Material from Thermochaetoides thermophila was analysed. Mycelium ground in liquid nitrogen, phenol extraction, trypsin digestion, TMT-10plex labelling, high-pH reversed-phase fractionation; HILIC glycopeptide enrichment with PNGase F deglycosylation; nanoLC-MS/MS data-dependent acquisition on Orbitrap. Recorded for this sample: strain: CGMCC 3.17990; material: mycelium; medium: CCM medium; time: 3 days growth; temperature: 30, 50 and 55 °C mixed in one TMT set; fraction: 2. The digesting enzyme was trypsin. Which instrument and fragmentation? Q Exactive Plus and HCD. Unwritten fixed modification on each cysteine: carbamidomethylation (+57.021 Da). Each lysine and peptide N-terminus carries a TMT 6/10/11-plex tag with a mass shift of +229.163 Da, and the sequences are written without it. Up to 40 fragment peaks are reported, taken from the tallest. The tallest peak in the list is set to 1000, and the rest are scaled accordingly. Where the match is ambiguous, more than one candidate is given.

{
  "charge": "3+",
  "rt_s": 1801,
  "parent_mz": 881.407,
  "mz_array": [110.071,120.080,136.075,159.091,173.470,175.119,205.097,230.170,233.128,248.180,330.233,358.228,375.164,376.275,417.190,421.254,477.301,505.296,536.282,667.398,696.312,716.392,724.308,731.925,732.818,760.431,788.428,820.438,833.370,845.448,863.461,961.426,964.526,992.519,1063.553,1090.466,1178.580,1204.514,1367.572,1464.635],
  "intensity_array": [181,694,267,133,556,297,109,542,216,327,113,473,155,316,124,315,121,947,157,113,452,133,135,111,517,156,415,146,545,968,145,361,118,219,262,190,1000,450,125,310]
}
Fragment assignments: 175.12 (y1+) | 421.25 (y3+) | 536.28 (y4+) | 696.31 (y5+) | 833.37 (y6+) | 417.19 (y6++) | 961.43 (y7+) | 1090.47 (y8+) | 1204.51 (y9+) | 1367.57 (y10+) | 1464.64 (y11+) | 732.82 (y11++) | 358.23 (b1+) | 505.30 (b2+) | 788.43 (b4+) | 845.45 (b5+) | 992.52 (b6+) | 1063.55 (b7+) | 1178.58 (b8+) | 724.31 (y11-NH3++) | 330.23 (a1+) | 477.30 (a2+) | 760.43 (a4+) | 964.53 (a6+) | 205.10 (internal-GF) | 375.16 (internal-PYN) | 110.07 (imm(H)) | 120.08 (imm(F)) | 136.08 (imm(Y)) | 159.09 (imm(W)) | 230.17 (intact tag)
Leading candidate: QFPWGFADPYNEQHCDFVR
Reliability: confident, 99%
Mods: only the fixed ones
Molecular formula: C119[13C]4H165N30[15N]O33S
Matched intensity: 84%
Bond coverage: 16 of 18
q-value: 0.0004
Protein: Putative GTP binding protein (CTHT_0012160, G0S131)
Protein positions: 468-486
Measured neutral mass: 2641.199 Da
Stretches of unproven order: P3-W4, F17-V18